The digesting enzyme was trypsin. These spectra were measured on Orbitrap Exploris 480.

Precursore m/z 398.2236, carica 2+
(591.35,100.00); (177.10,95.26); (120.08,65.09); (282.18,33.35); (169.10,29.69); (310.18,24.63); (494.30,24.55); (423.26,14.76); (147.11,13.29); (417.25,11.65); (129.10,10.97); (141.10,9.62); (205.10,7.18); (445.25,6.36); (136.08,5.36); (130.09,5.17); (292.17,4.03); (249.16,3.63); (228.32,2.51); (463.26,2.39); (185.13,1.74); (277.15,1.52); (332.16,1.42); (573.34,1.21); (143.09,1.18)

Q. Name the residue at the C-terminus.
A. Lysine (K).

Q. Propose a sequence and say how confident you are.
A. GFPALYK
ID confidence: very strong

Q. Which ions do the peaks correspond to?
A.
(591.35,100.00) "y5"; (177.10,95.26) "a2"; (120.08,65.09) "imm F"; (282.18,33.35) "internal PAL"; (169.10,29.69) "internal PA"; (310.18,24.63) "y2"; (494.30,24.55) "y4"; (423.26,14.76) "y3"; (147.11,13.29) "y1"; (417.25,11.65) "?"; (129.10,10.97) "y1-H2O"; (141.10,9.62) "internal PA-CO"; (205.10,7.18) "b2"; (445.25,6.36) "internal PALY"; (136.08,5.36) "imm Y"; (130.09,5.17) "y1-NH3"; (292.17,4.03) "y2-H2O"; (249.16,3.63) "internal LY-CO"; (228.32,2.51) "?"; (463.26,2.39) "?"; (185.13,1.74) "internal AL"; (277.15,1.52) "internal LY"; (332.16,1.42) "?"; (573.34,1.21) "?"; (143.09,1.18) "?"

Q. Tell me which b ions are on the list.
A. b2.